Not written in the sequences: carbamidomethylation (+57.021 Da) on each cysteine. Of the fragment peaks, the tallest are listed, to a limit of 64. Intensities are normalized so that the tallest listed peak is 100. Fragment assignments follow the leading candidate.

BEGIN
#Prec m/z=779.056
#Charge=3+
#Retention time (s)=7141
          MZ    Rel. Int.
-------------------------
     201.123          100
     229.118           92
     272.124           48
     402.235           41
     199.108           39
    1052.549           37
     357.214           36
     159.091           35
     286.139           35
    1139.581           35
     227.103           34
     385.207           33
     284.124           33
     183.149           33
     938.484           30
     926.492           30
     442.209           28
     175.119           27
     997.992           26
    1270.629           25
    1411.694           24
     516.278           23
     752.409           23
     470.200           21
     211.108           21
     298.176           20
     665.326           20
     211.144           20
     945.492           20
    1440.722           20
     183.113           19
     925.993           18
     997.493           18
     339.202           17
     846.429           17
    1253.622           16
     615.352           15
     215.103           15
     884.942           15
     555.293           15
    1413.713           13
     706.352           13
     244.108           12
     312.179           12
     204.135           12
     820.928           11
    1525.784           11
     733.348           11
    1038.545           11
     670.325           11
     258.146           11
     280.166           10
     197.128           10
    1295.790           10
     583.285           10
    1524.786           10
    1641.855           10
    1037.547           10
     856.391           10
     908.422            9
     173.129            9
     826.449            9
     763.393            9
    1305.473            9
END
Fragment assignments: 204.135 is y2 | 402.235 is y4 | 516.278 is y5 | 615.352 is y6 | 752.409 is y7 | 938.484 is y8 | 1037.547 is y9 | 1253.622 is y11 | 1411.694 is y13 | 706.352 is y13²⁺ | 1524.786 is y14 | 997.493 is y18²⁺ | 229.118 is b2 | 385.207 is y4-NH3 | 211.108 is b2-H2O | 201.123 is a2 | 284.124 is int. PEG | 470.200 is int. PEGW | 583.285 is int. PEGWL | 670.325 is int. PEGWLS | 159.091 is immonium W | 997.992 is y18²⁺+i | 1038.545 is y9+i | 1525.784 is y14+i
Possible identities:
  EVLPEGWLSADTVWHVNPTGK, fairly high
Molecular formula: C107H159N27O32; Calculated monoisotopic mass: 2334.1644 Da; Share of listed intensity explained: 45%; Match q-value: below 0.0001; Protein: S-adenosylmethionine synthase (metK, Q5LLL2); Protein positions: 217-237; Precursor neutral mass: 2334.146 Da; Stretches of unproven order: E1-V2, P4-W7, S9-A10, D11-T12, P18-T19, G20-K21
Another precursor seems to contribute: VDGLVPISLGLMSPEHTNSIVR [z=3] - 175.119 is y1 | 215.103 is b2 | 272.124 is b3 | 826.449 is y7 | 1052.549 is y9 | 1139.581 is y10 | 1270.629 is y11 | 1440.722 is y13

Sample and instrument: Species listed for the study: Alteromonas macleodii and Ruegeria pomeroyi DSS-3. Sample conditions: strain: DSS-3; material: cells; medium: acetate. The proteins were cleaved with trypsin. Instrument = Orbitrap Fusion.